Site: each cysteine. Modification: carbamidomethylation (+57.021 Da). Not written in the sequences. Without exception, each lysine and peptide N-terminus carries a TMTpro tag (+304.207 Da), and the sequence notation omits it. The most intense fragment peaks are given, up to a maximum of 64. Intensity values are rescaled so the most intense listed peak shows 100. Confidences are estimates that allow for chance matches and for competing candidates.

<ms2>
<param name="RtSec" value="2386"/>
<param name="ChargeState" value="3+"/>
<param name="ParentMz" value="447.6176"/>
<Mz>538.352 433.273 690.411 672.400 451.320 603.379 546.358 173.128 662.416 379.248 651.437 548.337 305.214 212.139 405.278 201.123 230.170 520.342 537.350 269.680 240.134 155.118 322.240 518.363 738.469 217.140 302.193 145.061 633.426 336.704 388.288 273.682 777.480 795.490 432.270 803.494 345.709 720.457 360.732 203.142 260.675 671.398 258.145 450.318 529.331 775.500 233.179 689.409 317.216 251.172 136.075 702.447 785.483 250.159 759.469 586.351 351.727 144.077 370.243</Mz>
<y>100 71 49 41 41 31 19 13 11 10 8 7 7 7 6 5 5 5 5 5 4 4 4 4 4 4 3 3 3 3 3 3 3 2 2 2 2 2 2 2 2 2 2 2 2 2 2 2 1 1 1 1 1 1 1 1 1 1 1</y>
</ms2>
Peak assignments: 451.32 = y1, 538.35 = y2, 269.68 = y2++, 651.44 = y3, 738.47 = y4, 795.49 = y5, 433.27 = b1, 546.36 = b2, 603.38 = b3, 690.41 = b4, 803.49 = b5, 520.34 = y2-H2O, 260.68 = y2-H2O++, 633.43 = y3-H2O, 317.22 = y3-H2O++, 720.46 = y4-H2O, 360.73 = y4-H2O++, 777.48 = y5-H2O, 529.33 = b2-NH3, 586.35 = b3-NH3, 672.40 = b4-H2O, 785.48 = b5-H2O, 405.28 = a1, 518.36 = a2, 662.42 = a4, 775.50 = a5, 145.06 = int. GS, 173.13 = int. SL-CO, 201.12 = int. SL, 240.13 = int. LGS-H2O, 258.15 = int. LGS, 305.21 = cleaved tag
ID: QLGSLSK (99%)
Modifications: only the fixed ones | Molecular formula: C47[13C]14H107N11[15N]4O17 | Calculated monoisotopic mass: 1339.8320 Da | Explained intensity: 85% | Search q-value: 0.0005 | From protein: Actin-binding protein WASF2 (Wasf2, Q8BH43) | Protein positions: 39-45 | Taxon: Mus musculus | Stretches of unproven order: none

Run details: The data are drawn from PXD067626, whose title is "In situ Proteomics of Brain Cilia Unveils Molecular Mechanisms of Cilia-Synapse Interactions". The sample was obtained from Mus musculus. Conditions of this sample: extract: streptavidin-enriched biotinylated proteins; fraction: fraction 9. The proteins were cleaved with trypsin. Fragmentation | HCD.